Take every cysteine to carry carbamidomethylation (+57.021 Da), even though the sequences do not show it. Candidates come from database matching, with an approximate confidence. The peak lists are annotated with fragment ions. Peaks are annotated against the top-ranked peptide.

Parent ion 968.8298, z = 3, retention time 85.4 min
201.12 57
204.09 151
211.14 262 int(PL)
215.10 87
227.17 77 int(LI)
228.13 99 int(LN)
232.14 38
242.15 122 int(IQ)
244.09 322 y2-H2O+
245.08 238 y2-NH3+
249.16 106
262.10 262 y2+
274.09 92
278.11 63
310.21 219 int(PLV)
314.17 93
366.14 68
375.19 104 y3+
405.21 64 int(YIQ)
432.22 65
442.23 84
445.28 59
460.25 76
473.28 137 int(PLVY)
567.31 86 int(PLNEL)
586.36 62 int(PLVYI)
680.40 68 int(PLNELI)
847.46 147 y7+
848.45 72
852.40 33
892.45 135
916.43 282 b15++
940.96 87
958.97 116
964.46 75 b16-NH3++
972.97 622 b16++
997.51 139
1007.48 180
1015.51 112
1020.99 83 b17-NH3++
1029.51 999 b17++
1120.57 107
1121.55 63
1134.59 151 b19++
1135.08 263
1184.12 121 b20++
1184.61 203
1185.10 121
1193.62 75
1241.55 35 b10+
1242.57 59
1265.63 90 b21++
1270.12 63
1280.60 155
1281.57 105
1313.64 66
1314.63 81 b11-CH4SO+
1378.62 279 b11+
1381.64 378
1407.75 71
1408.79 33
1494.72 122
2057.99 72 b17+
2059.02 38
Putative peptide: FRVVSM[+15.9949]DENFHPLNELIPLVYIQD
Probability correct: 80%
Close rivals: FRVVSMDENFH[+15.9949]PLNELIPLVYIQD [10%]
Source protein: Alpha-2-macroglobulin (A2M, P01023)
Taxon: Homo sapiens

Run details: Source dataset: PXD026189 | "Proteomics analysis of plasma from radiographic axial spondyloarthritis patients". Sample species: Homo sapiens. Sample details: material: depleted plasma; time: baseline; treatment: none (pre-treatment); clinical group: axial spondyloarthritis, responder. The protease used was trypsin. The instrument was Q Exactive HF.